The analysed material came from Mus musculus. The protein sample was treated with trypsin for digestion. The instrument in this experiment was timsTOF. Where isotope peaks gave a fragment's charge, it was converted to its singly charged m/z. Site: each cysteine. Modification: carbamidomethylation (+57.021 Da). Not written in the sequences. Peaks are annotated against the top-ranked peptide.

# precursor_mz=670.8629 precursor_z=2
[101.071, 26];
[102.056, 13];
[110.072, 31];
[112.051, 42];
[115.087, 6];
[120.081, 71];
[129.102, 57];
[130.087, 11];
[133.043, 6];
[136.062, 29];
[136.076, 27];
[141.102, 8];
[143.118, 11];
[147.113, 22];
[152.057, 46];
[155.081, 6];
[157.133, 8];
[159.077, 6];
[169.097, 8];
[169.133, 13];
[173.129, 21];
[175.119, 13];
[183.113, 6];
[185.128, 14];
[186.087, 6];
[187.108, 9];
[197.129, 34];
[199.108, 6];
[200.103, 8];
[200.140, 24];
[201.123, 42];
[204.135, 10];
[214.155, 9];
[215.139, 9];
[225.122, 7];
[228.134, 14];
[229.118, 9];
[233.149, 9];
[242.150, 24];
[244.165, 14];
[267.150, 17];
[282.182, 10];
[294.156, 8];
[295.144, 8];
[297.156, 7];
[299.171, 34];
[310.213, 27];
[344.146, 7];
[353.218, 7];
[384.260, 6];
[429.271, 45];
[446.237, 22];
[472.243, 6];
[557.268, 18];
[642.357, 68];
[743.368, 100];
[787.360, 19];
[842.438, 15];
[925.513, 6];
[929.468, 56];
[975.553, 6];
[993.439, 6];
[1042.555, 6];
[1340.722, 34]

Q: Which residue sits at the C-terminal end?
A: Arginine (R).

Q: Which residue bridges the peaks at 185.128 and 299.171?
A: Difference 114.043, in line with asparagine (N) (residue mass 114.043).

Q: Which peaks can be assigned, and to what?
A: 175.119 y1 | 743.368 y7 | 842.438 y8 | 929.468 y9 | 1042.555 y10 | 185.128 b2 | 299.171 b3 | 557.268 y5-H2O | 157.133 a2 | 1340.722 p | 102.056 immonium E

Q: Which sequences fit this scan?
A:
#1 LANISVPASESPR: good, 95%

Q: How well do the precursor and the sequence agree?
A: Using the theoretical m/z of 670.8621, one obtains an error of +1.2 ppm.

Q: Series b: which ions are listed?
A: b2 and b3.

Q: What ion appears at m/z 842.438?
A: m/z 842.438 is y8: the last 8 residues (VPASESPR), charge 1+.

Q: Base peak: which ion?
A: It is y7 at m/z 743.368: the last 7 residues (PASESPR), charge 1+.